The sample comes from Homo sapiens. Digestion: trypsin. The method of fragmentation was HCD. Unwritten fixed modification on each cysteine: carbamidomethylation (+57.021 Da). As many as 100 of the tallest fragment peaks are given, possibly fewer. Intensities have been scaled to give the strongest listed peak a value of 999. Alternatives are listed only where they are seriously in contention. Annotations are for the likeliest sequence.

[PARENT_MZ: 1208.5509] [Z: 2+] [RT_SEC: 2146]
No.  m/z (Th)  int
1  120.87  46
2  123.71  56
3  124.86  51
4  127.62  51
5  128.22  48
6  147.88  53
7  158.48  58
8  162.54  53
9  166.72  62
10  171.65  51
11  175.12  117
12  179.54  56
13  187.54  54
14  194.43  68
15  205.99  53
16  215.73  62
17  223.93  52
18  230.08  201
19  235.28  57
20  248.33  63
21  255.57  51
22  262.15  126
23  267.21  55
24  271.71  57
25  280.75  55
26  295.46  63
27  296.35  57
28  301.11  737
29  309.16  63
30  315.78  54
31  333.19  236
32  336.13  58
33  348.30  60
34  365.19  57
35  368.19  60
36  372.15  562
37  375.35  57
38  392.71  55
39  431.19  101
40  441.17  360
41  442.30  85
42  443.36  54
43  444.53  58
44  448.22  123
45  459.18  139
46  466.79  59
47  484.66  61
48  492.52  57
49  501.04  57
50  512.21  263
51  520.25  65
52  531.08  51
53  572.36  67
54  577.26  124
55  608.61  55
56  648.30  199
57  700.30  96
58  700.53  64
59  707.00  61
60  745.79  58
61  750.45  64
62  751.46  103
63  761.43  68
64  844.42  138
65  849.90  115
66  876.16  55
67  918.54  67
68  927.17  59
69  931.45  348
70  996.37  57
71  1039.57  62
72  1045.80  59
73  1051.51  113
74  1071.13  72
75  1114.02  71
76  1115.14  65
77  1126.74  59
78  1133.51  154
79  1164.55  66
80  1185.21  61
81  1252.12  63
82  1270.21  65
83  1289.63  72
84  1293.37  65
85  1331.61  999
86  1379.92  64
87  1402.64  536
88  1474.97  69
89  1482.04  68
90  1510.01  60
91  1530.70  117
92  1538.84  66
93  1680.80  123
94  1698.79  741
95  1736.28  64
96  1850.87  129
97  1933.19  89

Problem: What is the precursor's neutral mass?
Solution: 2415.087 Da = 2 × (m/z − 1.00728).

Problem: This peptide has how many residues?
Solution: The peptide is 25 residues long.

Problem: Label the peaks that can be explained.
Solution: y1 175.12 | y2 262.15 | y3 333.19 | y4 448.22 | y5 577.26 | y6 648.30 | y8 844.42 | y9 931.45 | y11 1133.51 | y13 1331.61 | y14 1402.64 | y15 1530.70 | y17 1698.79 | y17^2 849.90 | b2 230.08 | b3 301.11 | b4 372.15 | b5 459.18 | y4-NH3 431.19 | y17-H2O 1680.80 | b5-H2O 441.17 | b6-H2O 512.21 | b8-H2O 700.30 | internal PAQA 368.19

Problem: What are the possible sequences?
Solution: [Carbamyl]-DAAASASTPAQAPTSDSPVAEDASR - firm

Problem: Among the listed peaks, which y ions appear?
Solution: y1, y2, y3, y4, y5, y6, y8, y9, y11, y13, y14, y15 and y17.

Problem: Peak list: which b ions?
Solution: b2, b3, b4 and b5.

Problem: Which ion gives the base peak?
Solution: The m/z 1331.61 peak is y13, meaning the last 13 residues (PTSDSPVAEDASR), charge 1+.

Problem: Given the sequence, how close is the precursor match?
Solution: The mass error is +3.6 ppm, as the calculated m/z is 1208.5466.